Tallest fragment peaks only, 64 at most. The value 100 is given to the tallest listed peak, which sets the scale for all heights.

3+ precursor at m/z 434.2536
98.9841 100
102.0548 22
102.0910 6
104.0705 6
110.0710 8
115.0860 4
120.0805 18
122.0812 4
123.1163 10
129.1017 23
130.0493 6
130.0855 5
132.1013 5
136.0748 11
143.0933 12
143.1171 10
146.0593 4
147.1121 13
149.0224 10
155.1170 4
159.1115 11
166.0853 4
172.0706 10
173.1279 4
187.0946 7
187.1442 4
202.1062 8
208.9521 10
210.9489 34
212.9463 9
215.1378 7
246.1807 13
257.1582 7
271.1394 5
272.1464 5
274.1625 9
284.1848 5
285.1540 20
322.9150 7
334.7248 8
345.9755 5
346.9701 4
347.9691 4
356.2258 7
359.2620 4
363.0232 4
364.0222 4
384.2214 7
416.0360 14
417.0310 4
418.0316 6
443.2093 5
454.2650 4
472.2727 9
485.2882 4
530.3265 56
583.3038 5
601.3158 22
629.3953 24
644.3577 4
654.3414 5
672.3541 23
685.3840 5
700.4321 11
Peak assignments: {"147.1121": "y1", "246.1807": "y2", "359.2620": "y3", "530.3265": "y5", "629.3953": "y6", "700.4321": "y7", "472.2727": "b4", "601.3158": "b5", "672.3541": "b6", "129.1017": "y1-H2O", "130.0855": "y1-NH3", "454.2650": "b4-H2O", "583.3038": "b5-H2O", "654.3414": "b6-H2O", "644.3577": "a6", "271.1394": "internal VGN", "285.1540": "internal GNI", "384.2214": "internal VGNI", "443.2093": "internal LEEA", "102.0548": "imm(E)"}
Match: KTLEEAVGNIVK
P(correct): 99%
Modified residues: none | Chemical formula: C57H101N15O19 | Theoretical neutral mass: 1299.7398 Da | Mass error: -0.6 ppm | Intensity explained: 40% | Backbone bonds with an ion: 7 of 11 | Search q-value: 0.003 | Organism: Homo sapiens | Neutral mass: 1299.739 Da

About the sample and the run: Organism of origin: Homo sapiens. Sample details: material: kidney tumour tissue; clinical group: renal cell carcinoma; extract: HLA class I immunopeptides (W6/32 immunoprecipitation); fraction: 4. Protease: none. The experiment used Q Exactive HF as its mass spectrometer.